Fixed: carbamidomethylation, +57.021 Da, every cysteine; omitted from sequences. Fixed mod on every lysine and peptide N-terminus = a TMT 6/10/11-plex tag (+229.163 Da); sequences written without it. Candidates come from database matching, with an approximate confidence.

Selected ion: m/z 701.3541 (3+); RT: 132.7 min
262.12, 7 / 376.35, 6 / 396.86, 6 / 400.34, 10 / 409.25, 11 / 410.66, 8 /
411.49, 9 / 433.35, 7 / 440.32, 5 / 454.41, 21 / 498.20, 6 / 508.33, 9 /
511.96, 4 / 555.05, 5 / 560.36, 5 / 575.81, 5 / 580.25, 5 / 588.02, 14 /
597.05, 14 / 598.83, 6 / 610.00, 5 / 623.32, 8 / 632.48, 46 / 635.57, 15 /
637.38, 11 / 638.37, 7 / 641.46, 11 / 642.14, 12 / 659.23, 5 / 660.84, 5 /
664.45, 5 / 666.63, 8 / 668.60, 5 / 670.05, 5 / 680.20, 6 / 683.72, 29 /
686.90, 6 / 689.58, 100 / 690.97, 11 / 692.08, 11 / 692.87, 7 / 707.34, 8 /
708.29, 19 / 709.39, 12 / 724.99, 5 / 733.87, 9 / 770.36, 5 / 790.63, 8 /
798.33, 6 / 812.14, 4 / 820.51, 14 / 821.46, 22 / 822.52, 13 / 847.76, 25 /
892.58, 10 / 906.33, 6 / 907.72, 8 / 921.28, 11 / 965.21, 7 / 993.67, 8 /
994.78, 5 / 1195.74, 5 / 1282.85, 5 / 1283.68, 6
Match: AVCM(+15.99)ISN(+0.98)STAIAEVFSR
Est. probability: 95%
Other possibilities: none
Modifications: oxidation on M4 and deamidation on N7
Molecular formula: C86[13C]4H149N22[15N]O30S2
From protein: Tubulin alpha chain (PAPYR_3322, A0ABQ8UMB2)
Protein positions: 374-390
Protein's organism: Paratrimastix pyriformis
Observed mass: 2101.040 Da
Assigned peaks: 262.12 [y_2], 400.34 [b_2], 409.25 [y_3], 411.49 [y_7²⁺], 454.41 [b_6²⁺], 508.33 [y_4], 560.36 [b_3], 597.05 [b_9-H2O²⁺], 632.48 [b_10-H2O²⁺], 637.38 [y_5], 641.46 [b_10²⁺], 642.14 [y_12²⁺], 707.34 [b_4], 708.29 [y_6], 820.51 [b_5], 821.46 [y_7], 822.52 [y_7 13C], 847.76 [b_14²⁺], 892.58 [y_8 or y_16-H2O²⁺], 921.28 [b_15²⁺], 993.67 [y_9], 994.78 [y_9 13C], 1195.74 [y_11]

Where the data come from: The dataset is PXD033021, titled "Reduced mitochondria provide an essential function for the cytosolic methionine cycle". Species sampled: Paratrimastix pyriformis. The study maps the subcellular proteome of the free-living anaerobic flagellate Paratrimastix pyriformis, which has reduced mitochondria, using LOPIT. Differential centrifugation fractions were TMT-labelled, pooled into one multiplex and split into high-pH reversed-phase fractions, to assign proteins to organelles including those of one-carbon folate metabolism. The sample: material: cells; tmt channels: differential centrifugation subcellular fractions (LOPIT). Digestion: trypsin. Acquired on Orbitrap Fusion with CID. Low-resolution MS/MS; allow 0.5 m/z on fragment masses.